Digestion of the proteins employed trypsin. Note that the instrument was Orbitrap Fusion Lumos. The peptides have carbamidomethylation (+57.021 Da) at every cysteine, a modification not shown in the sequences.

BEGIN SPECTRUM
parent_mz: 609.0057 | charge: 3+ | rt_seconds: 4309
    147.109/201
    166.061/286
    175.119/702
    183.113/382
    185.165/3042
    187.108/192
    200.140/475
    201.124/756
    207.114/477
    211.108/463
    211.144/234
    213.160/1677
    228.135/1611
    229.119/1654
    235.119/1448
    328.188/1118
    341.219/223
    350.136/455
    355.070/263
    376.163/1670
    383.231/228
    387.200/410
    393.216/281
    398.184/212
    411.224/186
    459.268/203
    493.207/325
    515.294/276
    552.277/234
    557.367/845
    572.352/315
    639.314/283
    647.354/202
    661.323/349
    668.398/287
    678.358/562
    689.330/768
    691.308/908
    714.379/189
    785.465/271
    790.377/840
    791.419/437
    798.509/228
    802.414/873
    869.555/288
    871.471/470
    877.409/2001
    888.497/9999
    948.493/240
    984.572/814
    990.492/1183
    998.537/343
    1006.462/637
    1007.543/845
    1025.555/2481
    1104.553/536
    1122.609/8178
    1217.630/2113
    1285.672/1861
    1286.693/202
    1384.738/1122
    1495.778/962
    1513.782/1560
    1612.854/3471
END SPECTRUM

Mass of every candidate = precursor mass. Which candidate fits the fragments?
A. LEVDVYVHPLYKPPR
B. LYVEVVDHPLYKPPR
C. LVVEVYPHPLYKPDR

Select C (LVVEVYPHPLYKPDR).

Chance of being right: 99%
Peak identities:
* 888.497 = y7
* 1122.609 = y9
* 1612.854 = y13
* 185.165 = a2
* 1025.555 = y8
* 1285.672 = y10
* 213.160 = b2
* 229.119 = internal VE
* 1513.782 = y12
* 235.119 = internal PH
* 1384.738 = y11
* 328.188 = internal VVE
* 1495.778 = y12-H2O
* 1007.543 = y8-H2O
* 201.124 = internal VE-CO
* 175.119 = y1
* 678.358 = y5
* 871.471 = y7-NH3
* 211.108 = internal VE-H2O
* 387.200 = y3
* 515.294 = y4
* 211.144 = internal PL
* 398.184 = internal YPH
* 714.379 = internal PLYKPD